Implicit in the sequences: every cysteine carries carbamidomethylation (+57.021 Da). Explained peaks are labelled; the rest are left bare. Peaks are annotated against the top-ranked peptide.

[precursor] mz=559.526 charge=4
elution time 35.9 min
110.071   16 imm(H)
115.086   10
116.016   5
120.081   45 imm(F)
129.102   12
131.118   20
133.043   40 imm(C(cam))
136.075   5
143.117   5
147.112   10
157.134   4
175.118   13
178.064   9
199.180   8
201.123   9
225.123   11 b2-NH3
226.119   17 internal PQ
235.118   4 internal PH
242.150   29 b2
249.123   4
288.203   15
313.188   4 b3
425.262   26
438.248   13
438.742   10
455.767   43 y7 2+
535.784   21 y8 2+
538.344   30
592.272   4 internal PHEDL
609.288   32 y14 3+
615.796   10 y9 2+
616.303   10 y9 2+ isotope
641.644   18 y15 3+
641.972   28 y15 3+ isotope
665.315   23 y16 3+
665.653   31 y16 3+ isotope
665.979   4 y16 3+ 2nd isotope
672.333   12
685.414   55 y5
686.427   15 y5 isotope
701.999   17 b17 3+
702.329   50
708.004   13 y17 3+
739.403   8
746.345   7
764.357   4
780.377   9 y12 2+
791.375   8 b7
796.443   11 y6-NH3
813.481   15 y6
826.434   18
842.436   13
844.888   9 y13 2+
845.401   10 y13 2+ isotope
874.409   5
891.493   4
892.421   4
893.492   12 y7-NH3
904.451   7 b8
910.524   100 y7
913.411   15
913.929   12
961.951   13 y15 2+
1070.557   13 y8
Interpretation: IQAPHEDLTCCPQRFLHL
Estimated confidence: fairly high
Modified residues: only the fixed ones; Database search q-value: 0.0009; Precursor neutral mass: 2234.075 Da; Termini: one end was not made by the enzyme; Order not shown by the fragments: R14-H17

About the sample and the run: Run on Orbitrap Fusion ETD, fragmented with HCD. These are synthetic peptides, not a digest.